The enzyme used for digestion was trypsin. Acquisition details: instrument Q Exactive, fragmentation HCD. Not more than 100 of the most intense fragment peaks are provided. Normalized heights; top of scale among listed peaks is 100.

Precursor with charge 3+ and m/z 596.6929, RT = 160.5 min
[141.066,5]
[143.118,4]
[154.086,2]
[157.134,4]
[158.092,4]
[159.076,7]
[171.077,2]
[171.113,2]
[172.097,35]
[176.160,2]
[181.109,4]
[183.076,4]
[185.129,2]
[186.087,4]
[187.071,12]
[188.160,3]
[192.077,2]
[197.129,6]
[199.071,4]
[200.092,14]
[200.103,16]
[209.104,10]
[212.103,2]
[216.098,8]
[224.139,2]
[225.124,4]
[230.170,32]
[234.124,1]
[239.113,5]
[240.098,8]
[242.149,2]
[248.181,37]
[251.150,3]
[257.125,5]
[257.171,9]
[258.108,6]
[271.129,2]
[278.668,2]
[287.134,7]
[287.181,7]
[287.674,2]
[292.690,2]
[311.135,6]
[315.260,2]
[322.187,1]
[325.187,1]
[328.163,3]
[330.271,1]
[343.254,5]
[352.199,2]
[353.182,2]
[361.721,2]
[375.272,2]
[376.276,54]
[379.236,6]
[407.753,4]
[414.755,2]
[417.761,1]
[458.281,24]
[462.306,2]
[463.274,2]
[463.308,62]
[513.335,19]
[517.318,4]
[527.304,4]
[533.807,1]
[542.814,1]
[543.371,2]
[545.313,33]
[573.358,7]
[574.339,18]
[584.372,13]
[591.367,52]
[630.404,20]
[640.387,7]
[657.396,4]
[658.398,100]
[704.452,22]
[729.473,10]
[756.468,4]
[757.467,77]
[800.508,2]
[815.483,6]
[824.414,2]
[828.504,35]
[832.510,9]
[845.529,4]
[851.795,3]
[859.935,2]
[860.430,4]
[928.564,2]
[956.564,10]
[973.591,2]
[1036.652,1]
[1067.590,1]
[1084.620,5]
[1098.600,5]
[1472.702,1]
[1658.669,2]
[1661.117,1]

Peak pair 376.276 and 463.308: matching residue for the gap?
A residue mass of 87.032, that of serine (S), matches the observed gap of 87.032.

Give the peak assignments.
376.276 is y1 +K(+229.16), 463.308 is y2 +S, 591.367 is y3 +Q, 704.452 is y4 +L, 832.510 is y5 +Q, 343.254 is b1 +(+229.16)-L, 458.281 is b2 +D, 545.313 is b3 +S, 658.398 is b4 +L, 757.467 is b5 +V, 828.504 is b6 +A, 956.564 is b7 +Q, 1084.620 is b8 +Q, 573.358 is y3-H2O, 574.339 is y3-NH3, 287.181 is y3-H2O^2, 287.674 is y3-NH3^2, 815.483 is y5-NH3, 407.753 is y5-H2O^2, 527.304 is b3-H2O, 640.387 is b4-H2O, 1067.590 is b8-NH3, 315.260 is a1, 517.318 is a3, 630.404 is a4, 729.473 is a5, 800.508 is a6, 928.564 is a7, 143.118 is internal VA-CO, 171.113 is internal VA, 200.103 is internal AQ, 216.098 is internal QS, 242.149 is internal QL, 257.125 is internal QQ, 328.163 is internal AQQ, 230.170 is cleaved tag

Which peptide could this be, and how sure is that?
(+229.16)-LDSLVAQQLQSK(+229.16)
Reliability: 99%
Next best: none in contention